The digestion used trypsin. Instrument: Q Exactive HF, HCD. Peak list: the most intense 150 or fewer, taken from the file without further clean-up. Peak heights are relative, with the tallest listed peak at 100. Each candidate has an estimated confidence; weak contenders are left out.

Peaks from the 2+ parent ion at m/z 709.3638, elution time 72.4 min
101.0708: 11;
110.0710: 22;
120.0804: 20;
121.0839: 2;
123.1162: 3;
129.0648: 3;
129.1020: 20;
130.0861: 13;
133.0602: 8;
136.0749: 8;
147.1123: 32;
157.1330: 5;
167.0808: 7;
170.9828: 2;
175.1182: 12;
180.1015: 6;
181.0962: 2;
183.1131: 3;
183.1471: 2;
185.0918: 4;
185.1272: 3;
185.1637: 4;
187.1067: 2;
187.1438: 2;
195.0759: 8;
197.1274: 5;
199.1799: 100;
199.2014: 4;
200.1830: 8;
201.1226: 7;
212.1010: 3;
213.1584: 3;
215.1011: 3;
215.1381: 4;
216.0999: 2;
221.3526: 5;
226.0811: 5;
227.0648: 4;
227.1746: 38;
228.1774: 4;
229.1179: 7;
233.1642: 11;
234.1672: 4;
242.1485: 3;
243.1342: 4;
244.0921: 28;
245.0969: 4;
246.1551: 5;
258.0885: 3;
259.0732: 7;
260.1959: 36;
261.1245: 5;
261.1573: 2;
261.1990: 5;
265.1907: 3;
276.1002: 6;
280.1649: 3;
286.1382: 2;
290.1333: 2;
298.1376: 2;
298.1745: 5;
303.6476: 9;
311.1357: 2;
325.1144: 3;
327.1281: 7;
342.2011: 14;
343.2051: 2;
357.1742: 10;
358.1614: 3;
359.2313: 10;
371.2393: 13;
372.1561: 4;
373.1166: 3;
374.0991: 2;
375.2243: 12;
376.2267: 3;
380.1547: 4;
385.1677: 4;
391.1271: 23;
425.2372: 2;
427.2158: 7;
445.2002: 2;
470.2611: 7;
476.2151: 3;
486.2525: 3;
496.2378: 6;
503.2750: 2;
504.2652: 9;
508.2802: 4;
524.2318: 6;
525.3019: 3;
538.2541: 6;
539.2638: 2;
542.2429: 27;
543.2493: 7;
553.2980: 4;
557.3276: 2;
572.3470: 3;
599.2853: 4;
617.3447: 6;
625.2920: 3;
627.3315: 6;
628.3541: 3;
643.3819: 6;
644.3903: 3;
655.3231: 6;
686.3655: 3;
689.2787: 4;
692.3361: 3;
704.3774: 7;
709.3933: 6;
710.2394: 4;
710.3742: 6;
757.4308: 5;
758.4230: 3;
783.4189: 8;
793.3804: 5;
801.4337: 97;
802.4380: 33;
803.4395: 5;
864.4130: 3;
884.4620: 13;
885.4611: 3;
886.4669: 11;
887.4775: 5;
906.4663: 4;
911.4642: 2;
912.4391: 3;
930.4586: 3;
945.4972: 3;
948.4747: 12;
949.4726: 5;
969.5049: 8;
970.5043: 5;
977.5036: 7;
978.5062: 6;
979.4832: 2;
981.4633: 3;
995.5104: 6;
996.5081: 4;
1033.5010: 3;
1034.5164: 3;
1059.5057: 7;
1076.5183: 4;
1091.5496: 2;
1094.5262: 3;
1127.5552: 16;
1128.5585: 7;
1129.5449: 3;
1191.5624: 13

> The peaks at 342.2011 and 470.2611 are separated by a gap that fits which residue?
Observed 128.0600, residue mass 128.0586, matched to glutamine (Q).

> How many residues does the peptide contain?
It has 12 residues.

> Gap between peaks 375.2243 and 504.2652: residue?
They sit 129.0409 apart, and that matches glutamate (E) (residue mass 129.0426).

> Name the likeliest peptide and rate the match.
LLDQM[Oxidation]PSLEDLK (prob. 99%)

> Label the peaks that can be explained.
Imm-Q 101.0708
y1-H2O 129.1020
y1-NH3 130.0861
y1 147.1123
int(PS-H2O) 167.0808
int(SL-H2O) 183.1131
int(PS) 185.0918
a2 199.1799
a2 iso1 200.1830
int(SL) 201.1226
int(LE-CO) 215.1381
b2 227.1746
b2 iso1 228.1774
int(LD) 229.1179
int(LE) 243.1342
int(DQ) 244.0921
int(M[Oxidation]P) 245.0969
y2 260.1959
y2 iso1 261.1990
int(QM[Oxidation]) 276.1002
int(PSL-H2O) 280.1649
int(PSL) 298.1745
b3 342.2011
b3 iso1 343.2051
int(LDQ) 357.1742
int(LED) 358.1614
y3 375.2243
y3 iso1 376.2267
int(DQM[Oxidation]) 391.1271
int(PSLE) 427.2158
b4 470.2611
y4-H2O 486.2525
y4 504.2652
int(PSLED) 542.2429
int(PSLED) iso1 543.2493
b5-CH4SO 553.2980
b5-H2O 599.2853
y5 617.3447
int(PSLEDL) 655.3231
y6-H2O 686.3655
y6 704.3774
y7-H2O 783.4189
y7 801.4337
y7 iso1 802.4380
y7 iso2 803.4395
y8-H2O 930.4586
y8 948.4747
y8 iso1 949.4726
y9-NH3 1059.5057
y9 1076.5183
b10-CH4SO 1094.5262
y10-CH4SO 1127.5552
y10-CH4SO iso1 1128.5585
y10 1191.5624